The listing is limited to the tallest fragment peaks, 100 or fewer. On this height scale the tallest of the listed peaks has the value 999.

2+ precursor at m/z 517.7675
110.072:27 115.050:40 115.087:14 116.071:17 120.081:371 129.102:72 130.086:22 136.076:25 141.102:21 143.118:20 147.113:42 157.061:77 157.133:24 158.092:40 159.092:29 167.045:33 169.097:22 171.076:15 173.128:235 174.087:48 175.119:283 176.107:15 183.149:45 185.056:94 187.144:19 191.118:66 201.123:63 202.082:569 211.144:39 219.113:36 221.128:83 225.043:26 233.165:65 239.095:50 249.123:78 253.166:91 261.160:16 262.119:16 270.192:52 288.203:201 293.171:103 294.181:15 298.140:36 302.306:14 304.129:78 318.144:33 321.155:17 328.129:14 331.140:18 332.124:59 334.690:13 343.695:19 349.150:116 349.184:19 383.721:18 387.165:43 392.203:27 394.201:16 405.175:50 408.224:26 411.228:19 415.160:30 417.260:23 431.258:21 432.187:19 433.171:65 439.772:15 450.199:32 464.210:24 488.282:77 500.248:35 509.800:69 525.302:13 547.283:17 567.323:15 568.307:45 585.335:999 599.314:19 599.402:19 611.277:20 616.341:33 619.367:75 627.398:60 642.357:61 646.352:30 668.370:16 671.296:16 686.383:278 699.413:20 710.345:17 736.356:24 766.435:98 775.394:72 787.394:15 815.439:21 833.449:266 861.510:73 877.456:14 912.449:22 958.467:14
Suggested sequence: SNFTPAELR (prob. 0.99)
Mods: none
Error: +1.1 ppm
Intensity explained: 61%
Cleavages seen: 6 of 8
Source protein: Importin subunit alpha (A0A0F7SWD6)
Precursor neutral mass: 1033.520 Da
Residues whose order the peaks leave open: S1-N2, A6-E7
Fragment assignments: imm(F) at 120.081 | internal-PA-28 at 141.102 | y1-17 at 158.092 | internal-PA at 169.097 | a2 at 174.087 | y1 at 175.119 | b2-17 at 185.056 | b2 at 202.082 | internal-FT-28 at 221.128 | internal-FT at 249.123 | internal-NF at 262.119 | y2 at 288.203 | y5(2+) at 293.171 | internal-PAE at 298.140 | a3 at 321.155 | b3-18 at 331.140 | b3-17 at 332.124 | y6-18(2+) at 334.690 | y6(2+) at 343.695 | b3 at 349.150 | y7-18(2+) at 408.224 | b4-18 at 432.187 | b4-17 at 433.171 | b4 at 450.199 | y4 at 488.282 | y5-18 at 567.323 | y5-17 at 568.307 | y5 at 585.335 | y6-18 at 668.370 | y6 at 686.383 | y7-18 at 815.439 | y7 at 833.449
Likely interfering peptide: LRFPLPHR, charge 2, m/z 518.31; its peaks: b2 at 270.192 | b3 at 417.260 | y5 at 619.367 | b5 at 627.398 | y6 at 766.435 | b7 at 861.510

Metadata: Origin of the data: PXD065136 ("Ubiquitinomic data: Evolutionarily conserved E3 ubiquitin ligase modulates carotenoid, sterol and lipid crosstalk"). The sample analysed here came from Phaffia rhodozyma. Digestion of the proteins employed trypsin. Fragmentation was carried out by HCD, with Q Exactive HF-X as the instrument.